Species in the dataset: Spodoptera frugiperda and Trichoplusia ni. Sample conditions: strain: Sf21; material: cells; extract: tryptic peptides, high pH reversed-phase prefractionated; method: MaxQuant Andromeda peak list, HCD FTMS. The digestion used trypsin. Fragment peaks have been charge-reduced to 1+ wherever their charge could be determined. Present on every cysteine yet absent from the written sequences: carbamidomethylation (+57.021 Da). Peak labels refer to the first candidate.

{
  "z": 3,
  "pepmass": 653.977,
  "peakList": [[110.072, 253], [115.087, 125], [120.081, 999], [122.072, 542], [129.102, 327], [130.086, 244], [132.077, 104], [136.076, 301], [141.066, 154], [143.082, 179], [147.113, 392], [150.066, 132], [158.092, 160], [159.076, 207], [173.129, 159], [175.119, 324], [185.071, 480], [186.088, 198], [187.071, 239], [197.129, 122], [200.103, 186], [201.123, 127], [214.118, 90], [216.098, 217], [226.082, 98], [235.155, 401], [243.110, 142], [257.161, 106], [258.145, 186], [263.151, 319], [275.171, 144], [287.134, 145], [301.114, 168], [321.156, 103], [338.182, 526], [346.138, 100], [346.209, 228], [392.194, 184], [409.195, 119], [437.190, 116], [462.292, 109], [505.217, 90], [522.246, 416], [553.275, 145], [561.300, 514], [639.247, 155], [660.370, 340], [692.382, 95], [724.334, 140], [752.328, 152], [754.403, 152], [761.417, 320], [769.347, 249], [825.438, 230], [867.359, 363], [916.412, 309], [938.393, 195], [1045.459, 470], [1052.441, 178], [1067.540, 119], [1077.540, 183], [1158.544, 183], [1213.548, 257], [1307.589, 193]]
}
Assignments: 147.11 is y1+ | 275.17 is y2+ | 346.21 is y3+ | 561.30 is y5+ | 660.37 is y6+ | 761.42 is y7+ | 243.11 is b3+ | 437.19 is b5+ | 639.25 is b7+ | 752.33 is b8+ | 867.36 is b9+ | 938.39 is b10+ | 1052.44 is b11+ | 129.10 is y1-H2O+ | 130.09 is y1-NH3+ | 257.16 is y2-H2O+ | 258.15 is y2-NH3+ | 226.08 is b3-NH3+ | 409.20 is a5+ | 724.33 is a8+ | 287.13 is SQA internal | 301.11 is DAN internal | 110.07 is immonium H | 120.08 is immonium F
Best candidate: GGQGHSDLDANFTVSQAQK
Reliability: 99%
Molecular formula: C81H126N26O31
Share of listed intensity explained: 40%
Cleavages seen: 13 of 18
Precursor neutral mass: 1958.909 Da
Residues whose order the peaks leave open: G1-Q3, G4-H5, S6-D7, S15-Q16